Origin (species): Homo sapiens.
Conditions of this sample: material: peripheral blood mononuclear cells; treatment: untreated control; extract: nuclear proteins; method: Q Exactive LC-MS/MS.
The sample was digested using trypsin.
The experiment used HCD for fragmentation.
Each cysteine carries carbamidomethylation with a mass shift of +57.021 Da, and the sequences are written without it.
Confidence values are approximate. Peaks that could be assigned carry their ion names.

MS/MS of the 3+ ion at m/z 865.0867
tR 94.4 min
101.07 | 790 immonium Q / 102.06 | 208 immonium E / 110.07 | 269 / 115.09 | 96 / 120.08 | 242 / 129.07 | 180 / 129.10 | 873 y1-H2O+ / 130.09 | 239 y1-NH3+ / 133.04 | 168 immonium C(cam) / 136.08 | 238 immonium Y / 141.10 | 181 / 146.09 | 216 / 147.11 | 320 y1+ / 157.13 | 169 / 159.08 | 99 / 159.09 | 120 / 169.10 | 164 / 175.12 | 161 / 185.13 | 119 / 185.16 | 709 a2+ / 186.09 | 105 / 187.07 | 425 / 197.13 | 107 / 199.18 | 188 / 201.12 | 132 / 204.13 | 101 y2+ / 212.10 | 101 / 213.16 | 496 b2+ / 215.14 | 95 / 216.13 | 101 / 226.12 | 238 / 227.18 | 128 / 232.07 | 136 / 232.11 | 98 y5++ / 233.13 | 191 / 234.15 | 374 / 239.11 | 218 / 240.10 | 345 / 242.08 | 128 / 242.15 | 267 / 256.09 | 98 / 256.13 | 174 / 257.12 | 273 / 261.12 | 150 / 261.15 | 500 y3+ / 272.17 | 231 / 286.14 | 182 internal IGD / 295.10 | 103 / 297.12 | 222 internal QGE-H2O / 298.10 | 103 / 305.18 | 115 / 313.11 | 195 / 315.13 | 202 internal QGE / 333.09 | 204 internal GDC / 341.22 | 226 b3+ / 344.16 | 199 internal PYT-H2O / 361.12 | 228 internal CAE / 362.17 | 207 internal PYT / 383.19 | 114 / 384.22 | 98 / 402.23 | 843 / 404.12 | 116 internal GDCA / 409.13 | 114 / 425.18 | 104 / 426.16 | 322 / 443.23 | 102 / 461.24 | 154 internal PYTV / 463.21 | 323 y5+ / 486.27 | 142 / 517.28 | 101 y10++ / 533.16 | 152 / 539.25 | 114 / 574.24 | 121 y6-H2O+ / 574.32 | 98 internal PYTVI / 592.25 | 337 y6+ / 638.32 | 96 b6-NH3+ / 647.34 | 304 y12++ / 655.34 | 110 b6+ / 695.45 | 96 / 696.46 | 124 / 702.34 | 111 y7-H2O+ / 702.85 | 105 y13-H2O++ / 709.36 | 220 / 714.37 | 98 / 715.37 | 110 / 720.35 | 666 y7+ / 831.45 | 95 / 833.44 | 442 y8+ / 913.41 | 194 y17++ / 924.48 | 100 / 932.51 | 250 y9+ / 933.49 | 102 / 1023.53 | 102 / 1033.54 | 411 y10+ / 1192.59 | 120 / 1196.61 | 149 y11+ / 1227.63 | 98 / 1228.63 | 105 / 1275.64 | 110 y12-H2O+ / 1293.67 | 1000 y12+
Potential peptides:
1. VLQQGEIGDCAEPYTVIKESDGGK: 99%
Monoisotopic mass: 2592.2377 Da | Share of listed intensity explained: 53% | Bonds covered: 15 of 23 | Source protein: Dedicator of cytokinesis protein 8 (DOCK8, Q8NF50) | Residues: 352-375 | Organism: Homo sapiens | Measured neutral mass: 2592.238 Da